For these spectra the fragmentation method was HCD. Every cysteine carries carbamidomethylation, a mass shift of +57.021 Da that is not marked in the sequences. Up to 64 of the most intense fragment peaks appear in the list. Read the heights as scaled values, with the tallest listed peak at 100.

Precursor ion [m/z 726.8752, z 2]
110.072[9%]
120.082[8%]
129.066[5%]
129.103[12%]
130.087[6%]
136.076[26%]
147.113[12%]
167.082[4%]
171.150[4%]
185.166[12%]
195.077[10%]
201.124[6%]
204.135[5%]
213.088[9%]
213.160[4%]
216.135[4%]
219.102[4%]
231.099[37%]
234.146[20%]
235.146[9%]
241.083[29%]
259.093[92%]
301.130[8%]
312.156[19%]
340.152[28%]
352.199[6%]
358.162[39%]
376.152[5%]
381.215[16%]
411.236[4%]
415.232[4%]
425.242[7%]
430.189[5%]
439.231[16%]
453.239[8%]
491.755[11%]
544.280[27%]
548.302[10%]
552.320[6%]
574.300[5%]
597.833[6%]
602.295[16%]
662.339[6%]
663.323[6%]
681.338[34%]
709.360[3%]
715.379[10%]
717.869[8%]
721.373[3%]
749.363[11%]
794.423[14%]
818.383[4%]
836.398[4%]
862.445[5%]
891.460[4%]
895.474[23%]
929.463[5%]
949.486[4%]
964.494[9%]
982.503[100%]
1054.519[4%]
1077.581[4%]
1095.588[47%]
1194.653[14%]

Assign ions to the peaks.
147.113 y1 | 234.146 y2 | 381.215 y3 | 544.280 y4 | 681.338 y5 | 794.423 y6 | 895.474 y7 | 982.503 y8 | 491.755 y8^2 | 1095.588 y9 | 548.302 y9^2 | 1194.653 y10 | 597.833 y10^2 | 259.093 b2 | 358.162 b3 | 129.103 y1-H2O | 130.087 y1-NH3 | 216.135 y2-H2O | 663.323 y5-H2O | 439.231 y7-H2O^2 | 964.494 y8-H2O | 1077.581 y9-H2O | 241.083 b2-H2O | 340.152 b3-H2O | 453.239 b4-H2O | 891.460 b8-H2O | 1054.519 b9-H2O | 231.099 a2 | 717.869 precursor-H2O^2 | 185.166 int VI-CO | 201.124 int IS | 213.160 int VI | 301.130 int HY | 352.199 int TLH | 110.072 imm H | 120.082 imm F | 136.076 imm Y

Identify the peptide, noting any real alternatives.
EEVISTLHYFSK
Confidence: confident, 99%

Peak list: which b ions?
b2 and b3.